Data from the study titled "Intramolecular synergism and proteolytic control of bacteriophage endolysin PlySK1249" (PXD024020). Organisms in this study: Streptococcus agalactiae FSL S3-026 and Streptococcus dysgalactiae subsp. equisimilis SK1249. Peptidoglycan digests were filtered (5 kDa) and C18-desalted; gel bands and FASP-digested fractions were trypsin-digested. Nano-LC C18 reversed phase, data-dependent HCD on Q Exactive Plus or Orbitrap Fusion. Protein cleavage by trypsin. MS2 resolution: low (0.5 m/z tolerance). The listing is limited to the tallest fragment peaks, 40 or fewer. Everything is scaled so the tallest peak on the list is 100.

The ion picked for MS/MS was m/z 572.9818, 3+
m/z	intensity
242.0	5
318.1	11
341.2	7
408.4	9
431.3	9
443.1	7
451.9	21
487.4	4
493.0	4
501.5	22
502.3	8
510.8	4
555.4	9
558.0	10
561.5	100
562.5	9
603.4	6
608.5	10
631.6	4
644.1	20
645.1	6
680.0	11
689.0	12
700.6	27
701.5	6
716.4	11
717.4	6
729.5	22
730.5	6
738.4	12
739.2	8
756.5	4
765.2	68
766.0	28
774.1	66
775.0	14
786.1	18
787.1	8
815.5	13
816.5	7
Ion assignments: y3 +GNK at 318.1, y4 +L at 431.3, y5 +A at 502.3, y9++ at 451.9, y10++ +V at 501.5, y11++ +I at 558.0, y12++ +F at 631.6, y13++ +D at 689.0, y14++ +V at 738.4, y15++ +A at 774.1, b3 +GLA at 242.0, b4 +V at 341.2, b6 +DF at 603.4, b7 +I at 716.4, b8 +V at 815.5, b8++ at 408.4, b10++ +GT at 487.4, b12++ +NQ at 608.5, b13++ +A at 644.1, b14++ +L at 700.6, b16++ +GN at 786.1, y13-H2O++ at 680.0, y15-H2O++ at 765.2, b7 M+1 at 717.4, b8 M+1 at 816.5
Assignment: GLAVDFIVGTNQALGNK
Confidence in the match: very strong
Other possibilities: n/a
Elemental formula: C76H125N21O24
Calculated monoisotopic mass: 1715.9206 Da
Precursor mass error: +1.7 ppm
Share of listed intensity explained: 63%
Bonds covered: 12 of 16